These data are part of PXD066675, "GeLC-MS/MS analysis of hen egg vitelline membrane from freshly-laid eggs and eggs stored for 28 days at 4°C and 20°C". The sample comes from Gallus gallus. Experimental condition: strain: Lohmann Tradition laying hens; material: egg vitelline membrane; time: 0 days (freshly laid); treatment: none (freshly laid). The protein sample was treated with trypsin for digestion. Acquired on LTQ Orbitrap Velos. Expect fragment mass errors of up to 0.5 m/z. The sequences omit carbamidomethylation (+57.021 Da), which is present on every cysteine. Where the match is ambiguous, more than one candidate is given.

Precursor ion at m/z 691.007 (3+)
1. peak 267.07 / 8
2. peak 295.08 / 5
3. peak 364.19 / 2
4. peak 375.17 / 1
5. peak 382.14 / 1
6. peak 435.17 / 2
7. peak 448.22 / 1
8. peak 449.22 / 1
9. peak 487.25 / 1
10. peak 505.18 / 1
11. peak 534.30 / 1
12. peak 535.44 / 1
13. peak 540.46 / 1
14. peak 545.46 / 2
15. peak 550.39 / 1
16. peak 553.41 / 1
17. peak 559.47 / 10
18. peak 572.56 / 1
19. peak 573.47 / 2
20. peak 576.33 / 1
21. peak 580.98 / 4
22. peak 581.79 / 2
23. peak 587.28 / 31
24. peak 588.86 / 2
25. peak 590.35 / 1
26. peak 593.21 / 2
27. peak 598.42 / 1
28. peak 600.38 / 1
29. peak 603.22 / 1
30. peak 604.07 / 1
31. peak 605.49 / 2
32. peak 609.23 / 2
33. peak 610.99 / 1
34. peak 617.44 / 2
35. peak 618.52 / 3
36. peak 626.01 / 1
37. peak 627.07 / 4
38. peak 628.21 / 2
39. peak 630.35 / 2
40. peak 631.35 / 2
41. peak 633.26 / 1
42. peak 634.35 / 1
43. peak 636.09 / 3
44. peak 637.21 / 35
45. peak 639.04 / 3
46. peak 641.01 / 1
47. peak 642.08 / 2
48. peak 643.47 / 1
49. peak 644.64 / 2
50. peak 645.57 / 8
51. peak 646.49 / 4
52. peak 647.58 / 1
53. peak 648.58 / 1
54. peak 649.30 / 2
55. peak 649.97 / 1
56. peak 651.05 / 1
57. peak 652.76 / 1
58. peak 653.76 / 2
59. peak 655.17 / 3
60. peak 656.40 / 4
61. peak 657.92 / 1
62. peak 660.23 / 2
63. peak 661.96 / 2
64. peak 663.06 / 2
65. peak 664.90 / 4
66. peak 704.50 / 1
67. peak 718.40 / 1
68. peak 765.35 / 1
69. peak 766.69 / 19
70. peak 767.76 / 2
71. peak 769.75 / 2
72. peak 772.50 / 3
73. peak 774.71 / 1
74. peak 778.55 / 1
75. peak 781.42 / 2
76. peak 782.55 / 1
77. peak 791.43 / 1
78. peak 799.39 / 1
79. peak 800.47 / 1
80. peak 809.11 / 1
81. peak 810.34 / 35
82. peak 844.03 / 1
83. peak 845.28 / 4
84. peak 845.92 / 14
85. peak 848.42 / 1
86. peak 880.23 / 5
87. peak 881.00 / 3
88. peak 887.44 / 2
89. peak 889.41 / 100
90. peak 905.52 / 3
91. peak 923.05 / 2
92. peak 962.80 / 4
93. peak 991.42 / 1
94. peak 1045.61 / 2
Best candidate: FFSASCVPGATIEQKLCR
Posterior probability: 99%
Not ruled out: none in contention
Modified residues: only the fixed ones
Calculated mass: 2070.0027 Da
Cleavages seen: 6 of 17
Precursor neutral mass: 2069.999 Da
Peak labels: 267.07 is a2, 295.08 is b2, 559.47 is y4-NH3 or y9 2+, 637.21 is y11 2+, 766.69 is y13 2+, 781.42 is b7-H2O, 782.55 is b7-H2O iso1, 810.34 is y14 2+, 845.92 is y15 2+, 889.41 is y16 2+, 962.80 is y17 2+